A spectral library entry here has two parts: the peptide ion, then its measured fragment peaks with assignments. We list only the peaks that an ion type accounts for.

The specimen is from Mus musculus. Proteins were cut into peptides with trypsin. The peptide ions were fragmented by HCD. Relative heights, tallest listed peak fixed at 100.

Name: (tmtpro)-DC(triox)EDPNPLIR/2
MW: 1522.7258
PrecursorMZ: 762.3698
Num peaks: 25
158.092 1 y1-NH3
175.119 17 y1
211.144 1 internal-PL
212.103 1 internal-PN
288.203 8 y2
305.214 4 intact tag
401.287 2 y3
420.241 29 b1
481.313 2 y4-NH3
498.340 23 y4
553.224 2 b2-H2O
571.235 10 b2
595.356 1 y5-NH3
612.382 4 y5
672.283 5 a3
692.407 3 y6-NH3
700.277 15 b3
709.434 100 y6
797.294 6 b4-H2O
815.304 15 b4
824.462 19 y7
935.493 3 y8-H2O
953.504 14 y8
1008.389 1 b6-H2O
1104.501 1 y9
Reliability: 90%

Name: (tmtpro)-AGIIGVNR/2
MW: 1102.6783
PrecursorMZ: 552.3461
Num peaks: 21
158.092 18 y1-NH3
175.119 92 y1
272.135 57 y2-NH3
289.162 9 y2
305.214 12 intact tag
348.257 10 a1
376.251 44 b1
428.225 15 y4-NH3
433.273 30 b2
445.252 20 y4
518.363 25 a3
541.309 14 y5-NH3
543.341 39 precursor-H2O²⁺
543.833 47 precursor-NH3²⁺
546.357 80 b3
558.336 19 y5
659.441 54 b4
716.462 100 b5
728.441 56 y7
787.535 10 a6
815.531 58 b6
Reliability: 99%

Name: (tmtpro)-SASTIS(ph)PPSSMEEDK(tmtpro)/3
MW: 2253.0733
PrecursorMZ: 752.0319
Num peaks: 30
261.090 6 internal-ME
305.214 6 intact tag
392.246 7 b1
451.320 62 y1
463.284 12 b2
550.316 33 b3
566.347 80 y2
613.798 10 y8²⁺
623.368 6 a4
629.260 6 internal-PPSSME
633.353 25 b4-H2O
651.363 57 b4
662.325 72 y9²⁺
677.379 11 y3-H2O
695.390 98 y3
696.835 10 y10-H3PO4²⁺
719.373 15 precursor-H3PO4³⁺
746.437 8 b5-H2O
764.448 29 b5
806.421 19 y4-H2O
824.432 100 y4
833.469 97 b6-H3PO4
930.522 9 b7-H3PO4
955.473 50 y5
1024.493 7 y6-H2O
1042.505 42 y6
1114.606 6 b9-H3PO4
1129.537 28 y7
1208.579 17 y8-H2O
1226.590 93 y8
Reliability: 99%

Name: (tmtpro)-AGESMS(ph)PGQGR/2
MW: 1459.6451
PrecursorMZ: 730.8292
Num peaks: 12
175.119 2 y1
232.140 3 y2
376.251 3 b1
514.273 26 y5
562.315 3 b3
649.347 2 b4
681.839 100 precursor-H3PO4²⁺
721.824 3 precursor-H2O²⁺
780.388 1 b5
801.366 2 y8-H3PO4
849.409 19 b6-H3PO4
987.430 2 y10-H3PO4
Reliability: 99%